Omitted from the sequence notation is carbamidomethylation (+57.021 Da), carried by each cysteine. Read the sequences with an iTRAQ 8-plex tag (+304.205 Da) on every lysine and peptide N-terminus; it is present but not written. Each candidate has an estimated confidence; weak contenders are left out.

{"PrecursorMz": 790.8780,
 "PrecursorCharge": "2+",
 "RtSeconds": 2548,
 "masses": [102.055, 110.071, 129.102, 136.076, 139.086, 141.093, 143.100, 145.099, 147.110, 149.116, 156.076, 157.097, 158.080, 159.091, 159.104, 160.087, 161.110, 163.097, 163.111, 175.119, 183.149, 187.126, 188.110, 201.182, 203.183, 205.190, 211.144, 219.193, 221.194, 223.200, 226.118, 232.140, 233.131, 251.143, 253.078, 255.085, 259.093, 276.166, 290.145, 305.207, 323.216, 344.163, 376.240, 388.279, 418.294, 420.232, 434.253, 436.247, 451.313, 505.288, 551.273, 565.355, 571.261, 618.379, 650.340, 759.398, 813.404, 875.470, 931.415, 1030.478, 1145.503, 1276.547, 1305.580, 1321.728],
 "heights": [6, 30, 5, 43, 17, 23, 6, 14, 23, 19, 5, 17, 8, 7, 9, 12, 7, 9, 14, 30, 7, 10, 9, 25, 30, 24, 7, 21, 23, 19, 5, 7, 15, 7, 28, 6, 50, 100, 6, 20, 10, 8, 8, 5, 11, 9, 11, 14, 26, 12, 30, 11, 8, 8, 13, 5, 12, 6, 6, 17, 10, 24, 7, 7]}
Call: MDVYFETDTR - near certain
Modifications: only the fixed ones
Chemical formula: C62[13C]7H105N16[15N]O23S
Calculated monoisotopic mass: 1579.7495 Da
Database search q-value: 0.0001
Peak labels:
276.166 y2
136.076 imm(Y)
551.273 b2
175.119 y1
1030.478 y8
436.247 b1
650.340 b3
813.404 b4
1145.503 y9
1305.580 b8
931.415 y7
102.055 imm(E)

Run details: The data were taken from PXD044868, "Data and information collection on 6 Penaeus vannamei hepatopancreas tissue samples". The sample analysed here came from Penaeus vannamei. Recorded for this sample: material: hepatopancreas; treatment: white spot syndrome virus infection; time: 12 h post infection. Enzymatic digestion was performed using trypsin. Recorded on Q Exactive HF.